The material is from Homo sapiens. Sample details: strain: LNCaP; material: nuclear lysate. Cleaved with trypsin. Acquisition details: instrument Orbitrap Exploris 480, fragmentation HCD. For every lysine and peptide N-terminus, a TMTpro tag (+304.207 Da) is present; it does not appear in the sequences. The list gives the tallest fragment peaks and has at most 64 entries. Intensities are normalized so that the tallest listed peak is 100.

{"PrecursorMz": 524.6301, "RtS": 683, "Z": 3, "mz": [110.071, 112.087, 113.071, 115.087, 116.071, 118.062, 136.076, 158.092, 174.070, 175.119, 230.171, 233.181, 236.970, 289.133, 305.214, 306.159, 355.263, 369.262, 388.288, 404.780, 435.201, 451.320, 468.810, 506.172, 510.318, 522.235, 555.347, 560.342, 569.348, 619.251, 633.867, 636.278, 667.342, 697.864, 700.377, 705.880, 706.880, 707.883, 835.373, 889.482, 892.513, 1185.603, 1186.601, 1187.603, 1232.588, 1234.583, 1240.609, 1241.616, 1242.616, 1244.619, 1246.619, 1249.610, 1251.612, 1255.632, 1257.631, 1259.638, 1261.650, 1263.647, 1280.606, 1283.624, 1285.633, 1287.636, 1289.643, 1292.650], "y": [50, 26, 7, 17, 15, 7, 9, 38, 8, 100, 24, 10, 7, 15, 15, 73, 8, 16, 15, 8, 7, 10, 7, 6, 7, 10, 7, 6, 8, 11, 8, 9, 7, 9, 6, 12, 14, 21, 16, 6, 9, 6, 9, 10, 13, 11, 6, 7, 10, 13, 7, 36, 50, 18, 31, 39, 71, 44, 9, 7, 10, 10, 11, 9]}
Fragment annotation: y(1) +R 175.119; y(2) +M 306.159; y(3) +E 435.201; y(4) +S 522.235; y(5) +N 636.278; y(7) +AQ 835.373; b(1)++ +K 369.262; b(2)++ +A 404.780; b(3)++ +Q 468.810; b(5)++ +NS 569.348; b(6)++ +E 633.867; y(1)-NH3 158.092; y(2)-NH3 289.133; y(5)-NH3 619.251; b(5)-H2O++ 560.342; imm. R-NH3 112.087; tag ion 305.214
First choice: KAQNSEMR [0.99]
PTMs: only the fixed ones | Molecular formula: C53[13C]14H116N16[15N]4O20S | Monoisotopic mass: 1570.8747 Da | Error: -3.9 ppm | Protein match: Kinesin-like protein KIF2C (KIF2C, Q99661) | Residues: 209-216 | Protein's organism: Homo sapiens | Measured neutral mass: 1570.868 Da | Order not shown by the fragments: none